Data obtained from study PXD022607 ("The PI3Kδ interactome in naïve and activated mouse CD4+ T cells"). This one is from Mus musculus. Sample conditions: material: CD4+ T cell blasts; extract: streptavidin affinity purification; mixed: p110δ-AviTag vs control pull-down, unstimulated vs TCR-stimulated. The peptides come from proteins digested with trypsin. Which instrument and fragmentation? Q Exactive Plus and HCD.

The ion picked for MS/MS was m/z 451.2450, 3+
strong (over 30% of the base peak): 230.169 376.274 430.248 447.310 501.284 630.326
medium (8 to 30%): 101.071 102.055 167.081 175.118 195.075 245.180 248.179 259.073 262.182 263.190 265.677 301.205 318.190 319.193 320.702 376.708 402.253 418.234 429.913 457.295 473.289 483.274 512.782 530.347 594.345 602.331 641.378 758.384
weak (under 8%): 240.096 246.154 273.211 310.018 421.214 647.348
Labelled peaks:
101.071  Imm-Q
102.055  Imm-E
230.169  whole tag
273.211  a1
301.205  b1
376.274  y1
402.253  a2
429.913  precursor-CH4SO+++
430.248  b2
447.310  y2
473.289  a3
483.274  b3-H2O
501.284  b3
530.347  y3-CH4SO
594.345  y3
602.331  a4
630.326  b4
758.384  b5
Peptide call: (+229.16)-AEAEQM(+15.99)AK(+229.16) (near certain)
PTMs: a TMT 6/10/11-plex tag on the N-terminus, oxidation on M6 and a TMT 6/10/11-plex tag on K8 | Chemical formula: C51[13C]8H100N12[15N]2O19S | Error: -6.4 ppm | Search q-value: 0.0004 | Protein: Flotillin-1 (Flot1, O08917) | Location: 333-340 | Organism: Mus musculus | Order not fixed by the main ion series: none